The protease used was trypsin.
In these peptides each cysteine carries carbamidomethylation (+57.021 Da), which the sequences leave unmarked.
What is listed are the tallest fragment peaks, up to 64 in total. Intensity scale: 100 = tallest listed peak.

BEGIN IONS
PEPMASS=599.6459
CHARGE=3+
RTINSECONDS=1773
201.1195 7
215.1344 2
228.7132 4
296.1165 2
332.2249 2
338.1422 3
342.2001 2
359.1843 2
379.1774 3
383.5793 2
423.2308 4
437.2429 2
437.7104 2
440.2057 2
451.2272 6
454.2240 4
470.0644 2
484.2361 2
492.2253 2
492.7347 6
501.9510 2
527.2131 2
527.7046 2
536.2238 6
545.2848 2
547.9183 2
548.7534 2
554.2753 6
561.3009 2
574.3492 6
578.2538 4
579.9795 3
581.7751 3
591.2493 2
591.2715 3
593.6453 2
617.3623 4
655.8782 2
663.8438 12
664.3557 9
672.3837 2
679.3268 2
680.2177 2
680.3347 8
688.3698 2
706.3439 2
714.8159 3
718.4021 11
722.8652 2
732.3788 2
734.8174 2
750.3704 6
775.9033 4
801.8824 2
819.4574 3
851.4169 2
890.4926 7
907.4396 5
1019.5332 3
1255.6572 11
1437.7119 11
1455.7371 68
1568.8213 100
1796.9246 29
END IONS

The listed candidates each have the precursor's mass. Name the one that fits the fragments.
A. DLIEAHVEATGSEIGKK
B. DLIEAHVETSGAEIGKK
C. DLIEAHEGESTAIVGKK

A: DLIEAHVEATGSEIGKK.

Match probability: 0.99
Ion assignments: [(332.2249, "y3"), (574.3492, "y5"), (718.4021, "y7"), (819.4574, "y8"), (890.4926, "y9"), (1019.5332, "y10"), (1255.6572, "y12"), (663.8438, "y13++"), (1455.7371, "y14"), (1568.8213, "y15"), (561.3009, "y16+++"), (342.2001, "b3"), (679.3268, "b6"), (907.4396, "b8"), (454.2240, "b8++"), (437.2429, "y9-NH3++"), (1437.7119, "y14-H2O"), (775.9033, "y15-H2O++"), (201.1195, "a2"), (593.6453, "prec-H2O+++"), (1796.9246, "prec"), (338.1422, "internal EAH"), (451.2272, "internal IEAH")]